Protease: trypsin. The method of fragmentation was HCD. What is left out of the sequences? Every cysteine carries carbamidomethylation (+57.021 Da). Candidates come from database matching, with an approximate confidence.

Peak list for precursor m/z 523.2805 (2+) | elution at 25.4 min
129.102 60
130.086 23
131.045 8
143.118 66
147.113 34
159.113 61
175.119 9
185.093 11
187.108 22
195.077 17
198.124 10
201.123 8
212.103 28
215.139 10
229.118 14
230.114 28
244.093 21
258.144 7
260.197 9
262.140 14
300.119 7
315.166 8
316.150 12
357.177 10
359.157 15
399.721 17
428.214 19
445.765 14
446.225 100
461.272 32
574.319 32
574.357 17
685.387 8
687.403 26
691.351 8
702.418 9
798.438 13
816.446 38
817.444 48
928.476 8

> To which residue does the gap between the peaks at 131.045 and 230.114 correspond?
The spacing comes out at 99.069. That corresponds to valine (V), residue mass 99.068.

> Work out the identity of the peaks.
129.10 is y1-H2O, 130.09 is y1-NH3, 131.05 is b1, 147.11 is y1, 185.09 is internal-PS, 201.12 is internal-VE-CO, 212.10 is b2-H2O, 229.12 is internal-VE, 230.11 is b2, 262.14 is y2, 300.12 is internal-PSD, 359.16 is b3, 399.72 is y7-H2O++, 428.21 is y4-H2O, 446.23 is y4, 574.32 is y5, 687.40 is y6, 798.44 is y7-H2O, 816.45 is y7

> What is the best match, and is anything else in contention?
[+43.0058]-SVEIKPSDK (confident)

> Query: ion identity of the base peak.
Assignment for m/z 446.225: y4, i.e. the last 4 residues (PSDK), charge 1+.

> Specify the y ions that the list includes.
y1, y2, y4, y5, y6 and y7.

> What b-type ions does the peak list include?
b1, b2 and b3.